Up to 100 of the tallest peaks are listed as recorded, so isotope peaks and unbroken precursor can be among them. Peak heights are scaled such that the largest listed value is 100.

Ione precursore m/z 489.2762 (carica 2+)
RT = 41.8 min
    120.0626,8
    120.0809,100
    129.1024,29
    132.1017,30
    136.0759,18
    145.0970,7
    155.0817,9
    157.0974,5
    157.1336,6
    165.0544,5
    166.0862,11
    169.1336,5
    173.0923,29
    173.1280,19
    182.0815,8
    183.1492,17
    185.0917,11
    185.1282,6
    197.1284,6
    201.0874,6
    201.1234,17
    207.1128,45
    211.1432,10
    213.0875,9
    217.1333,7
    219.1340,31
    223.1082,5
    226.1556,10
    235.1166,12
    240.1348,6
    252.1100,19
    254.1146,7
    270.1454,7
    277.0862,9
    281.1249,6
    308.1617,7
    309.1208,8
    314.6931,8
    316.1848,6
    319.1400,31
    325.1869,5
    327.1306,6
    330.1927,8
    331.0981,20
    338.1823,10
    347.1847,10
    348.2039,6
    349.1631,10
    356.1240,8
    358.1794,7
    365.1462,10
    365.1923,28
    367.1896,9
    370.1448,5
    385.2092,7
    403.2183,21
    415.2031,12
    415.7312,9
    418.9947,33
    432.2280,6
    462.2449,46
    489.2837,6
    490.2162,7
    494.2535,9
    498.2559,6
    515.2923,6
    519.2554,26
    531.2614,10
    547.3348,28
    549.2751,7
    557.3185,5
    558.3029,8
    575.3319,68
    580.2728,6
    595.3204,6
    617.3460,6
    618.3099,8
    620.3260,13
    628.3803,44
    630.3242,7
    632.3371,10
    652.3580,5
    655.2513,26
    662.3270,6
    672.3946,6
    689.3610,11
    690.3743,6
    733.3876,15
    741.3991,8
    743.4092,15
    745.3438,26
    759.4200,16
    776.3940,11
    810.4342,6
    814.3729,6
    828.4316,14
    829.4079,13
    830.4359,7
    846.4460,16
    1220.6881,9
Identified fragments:
- b5, 575.3319
- b4, 462.2449
- y2, 219.1340
- y1, 132.1017
- int. HNI, 365.1923
- a5, 547.3348
- y4, 403.2183
- y2-H2O, 201.1234
- a2, 183.1492
- b8, 846.4460
- b7, 759.4200
- b8-H2O, 828.4316
- b8-NH3, 829.4079
- b2, 211.1432
- int. PHN, 349.1631
- b5-NH3, 558.3029
- b7-H2O, 741.3991
- b3-H2O, 330.1927
- y4-H2O, 385.2092
- b3, 348.2039
- b5-H2O, 557.3185
- int. NIP, 325.1869
Assignment: LPHNIPSSL
Match confidence: almost certain
Mods: none
Formula: C44H72N12O13
Share of listed intensity explained: 30%
Cleavages seen: 6 of 8
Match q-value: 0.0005
Protein match: Ubiquinone biosynthesis protein COQ9, mitochondrial (COQ9, O75208)
Position in protein: 209-217
Protein's organism: Homo sapiens
Observed mass: 976.538 Da

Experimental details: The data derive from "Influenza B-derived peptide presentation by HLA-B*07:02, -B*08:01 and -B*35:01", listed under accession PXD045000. The analysed material came from Homo sapiens. Sample conditions: strain: C1R.B*35:01; material: B-lymphoblastoid cells; genotype: transfected with HLA-B*35:01; treatment: uninfected; extract: HLA class I peptides immunopurified with W6/32 antibody; fraction: pool 7. Take into account that no protease digestion was applied to these peptides. The instrument was Q Exactive.